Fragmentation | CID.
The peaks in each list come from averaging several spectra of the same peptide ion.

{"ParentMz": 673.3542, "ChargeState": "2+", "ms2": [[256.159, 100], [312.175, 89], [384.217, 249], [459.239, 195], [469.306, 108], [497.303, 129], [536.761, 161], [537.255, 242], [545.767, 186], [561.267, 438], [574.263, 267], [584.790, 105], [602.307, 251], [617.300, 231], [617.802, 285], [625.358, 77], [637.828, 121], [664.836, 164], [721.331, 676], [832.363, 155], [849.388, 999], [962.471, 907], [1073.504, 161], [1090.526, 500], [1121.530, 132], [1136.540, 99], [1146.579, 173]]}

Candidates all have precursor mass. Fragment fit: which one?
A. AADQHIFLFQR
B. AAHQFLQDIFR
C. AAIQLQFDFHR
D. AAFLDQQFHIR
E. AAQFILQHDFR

Choice C, AAIQLQFDFHR. b and y ions matched: 2 for A, 2 for B, 14 for C, 2 for D and 3 for E.

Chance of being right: 0.99
Identified fragments: [(312.18, "y2"), (459.24, "y3"), (574.26, "y4"), (721.33, "y5"), (849.39, "y6"), (962.47, "y7"), (1090.53, "y8"), (545.77, "y8^2"), (602.31, "y9^2"), (637.83, "y10^2"), (256.16, "b3"), (384.22, "b4"), (497.30, "b5"), (625.36, "b6"), (832.36, "y6-NH3"), (1073.50, "y8-NH3"), (536.76, "y8-H2O^2"), (537.26, "y8-NH3^2"), (469.31, "a5"), (664.84, "precursor-NH3^2")]